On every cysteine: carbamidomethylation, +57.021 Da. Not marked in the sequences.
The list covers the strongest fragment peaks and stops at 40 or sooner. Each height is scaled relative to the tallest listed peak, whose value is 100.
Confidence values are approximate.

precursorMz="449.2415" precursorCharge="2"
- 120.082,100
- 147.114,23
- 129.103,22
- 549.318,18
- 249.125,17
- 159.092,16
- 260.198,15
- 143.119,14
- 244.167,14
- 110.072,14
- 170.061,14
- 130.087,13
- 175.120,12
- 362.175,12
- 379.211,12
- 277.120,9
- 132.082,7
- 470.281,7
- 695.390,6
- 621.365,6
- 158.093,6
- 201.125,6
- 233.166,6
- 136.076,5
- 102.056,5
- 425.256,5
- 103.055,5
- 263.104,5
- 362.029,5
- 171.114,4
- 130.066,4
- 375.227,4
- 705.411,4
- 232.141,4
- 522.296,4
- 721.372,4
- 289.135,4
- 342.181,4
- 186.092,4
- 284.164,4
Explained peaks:
147.114  y1
260.198  y2
375.227  y3
522.296  y4
621.365  y5
277.120  b2
129.103  y1-H2O
130.087  y1-NH3
249.125  a2
263.104  int(FD)
362.175  int(VFD)
102.056  immonium E
120.082  immonium F
Proposed sequence: FEVFDIK
Estimated confidence: 0.99
Modified residues: none; Calculated monoisotopic mass: 896.4644 Da; Precursor error: +4.5 ppm; Cleavages seen: 5 of 6; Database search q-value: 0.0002; Protein: Dihydrolipoamide dehydrogenase-binding protein of pyruvate dehydrogenase complex (PDX1, Q5AKV6); Protein positions: 334-340; Protein's organism: Candida albicans; Observed mass: 896.468 Da

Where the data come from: Organism: Candida albicans. Conditions of this sample: material: isolated mitochondria; extract: FASP trypsin digest. Proteins were cut into peptides with trypsin. Mass spectrometer LTQ Orbitrap Elite, fragmentation HCD.